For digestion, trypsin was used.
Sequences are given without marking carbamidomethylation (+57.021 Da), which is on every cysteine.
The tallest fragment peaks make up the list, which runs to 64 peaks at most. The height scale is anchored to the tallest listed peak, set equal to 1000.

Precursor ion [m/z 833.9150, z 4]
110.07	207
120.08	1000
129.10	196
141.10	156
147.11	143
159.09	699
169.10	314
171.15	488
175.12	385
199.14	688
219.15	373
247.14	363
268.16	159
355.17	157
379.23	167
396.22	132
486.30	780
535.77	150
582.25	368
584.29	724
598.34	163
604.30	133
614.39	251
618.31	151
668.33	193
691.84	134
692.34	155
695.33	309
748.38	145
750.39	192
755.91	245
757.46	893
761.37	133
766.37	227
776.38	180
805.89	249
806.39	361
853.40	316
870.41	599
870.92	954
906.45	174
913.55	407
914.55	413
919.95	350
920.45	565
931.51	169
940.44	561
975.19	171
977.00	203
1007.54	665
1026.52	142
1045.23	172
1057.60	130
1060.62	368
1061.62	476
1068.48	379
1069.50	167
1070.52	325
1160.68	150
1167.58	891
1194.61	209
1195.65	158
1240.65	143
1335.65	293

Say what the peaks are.
175.12: y1
582.25: y4
695.33: y5
766.37: y6
853.40: y7
940.44: y8
1068.48: y9
1167.58: y10
584.29: y10++
1335.65: y12
668.33: y12++
761.37: y13++
247.14: b2
604.30: b5
1194.61: b10
776.38: b13++
906.45: b15++
219.15: a2
268.16: internal PAV
396.22: internal PAVQ
120.08: immonium F
159.09: immonium W

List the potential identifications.
VFIEDVSKEFVEEFIWPAVQSSALYEDR (99%)